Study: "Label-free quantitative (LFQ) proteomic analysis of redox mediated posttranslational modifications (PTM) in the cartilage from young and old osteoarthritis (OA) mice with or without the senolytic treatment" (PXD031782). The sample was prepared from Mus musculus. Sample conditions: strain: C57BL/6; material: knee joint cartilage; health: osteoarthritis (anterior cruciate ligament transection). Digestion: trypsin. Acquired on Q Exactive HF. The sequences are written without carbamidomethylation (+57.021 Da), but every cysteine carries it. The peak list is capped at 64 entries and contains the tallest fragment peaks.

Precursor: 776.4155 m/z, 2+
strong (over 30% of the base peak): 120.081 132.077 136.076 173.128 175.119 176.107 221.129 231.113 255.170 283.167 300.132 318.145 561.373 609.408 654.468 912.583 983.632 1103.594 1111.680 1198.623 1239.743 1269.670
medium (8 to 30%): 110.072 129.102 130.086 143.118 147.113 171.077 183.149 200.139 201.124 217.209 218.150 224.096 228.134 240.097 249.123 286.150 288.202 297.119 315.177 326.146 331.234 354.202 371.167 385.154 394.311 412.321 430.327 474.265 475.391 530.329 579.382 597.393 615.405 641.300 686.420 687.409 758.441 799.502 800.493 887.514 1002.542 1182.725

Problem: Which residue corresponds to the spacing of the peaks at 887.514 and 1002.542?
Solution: Observed difference: 115.028. Matching residue: aspartate (D). Residue mass: 115.027.

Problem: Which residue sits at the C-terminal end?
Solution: Lysine, K.

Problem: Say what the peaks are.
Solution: 147.113 y1 +K, 218.150 y2 +A, 331.234 y3 +L, 687.409 y6 +EQV, 800.493 y7 +L, 887.514 y8 +S, 1002.542 y9 +D, 1103.594 y10 +T, 249.123 b2 +FT, 129.102 y1-H2O, 130.086 y1-NH3, 200.139 y2-H2O, 201.124 y2-NH3, 231.113 b2-H2O, 318.145 b3-H2O, 221.129 a2, 120.081 F immonium

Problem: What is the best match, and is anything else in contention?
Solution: FTSITDSLEQVLAK
Match probability: 0.99

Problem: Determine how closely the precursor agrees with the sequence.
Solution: The theoretical value, m/z 776.4169, yields a relative error of -1.8 ppm.

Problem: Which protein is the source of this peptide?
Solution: Nebulin (Neb, A0A571BF58), residues 3666 to 3679.

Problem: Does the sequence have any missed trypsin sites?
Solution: There are none.

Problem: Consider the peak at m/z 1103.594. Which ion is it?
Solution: m/z 1103.594 is due to y10, that is, the last 10 residues (TDSLEQVLAK), charge 1+.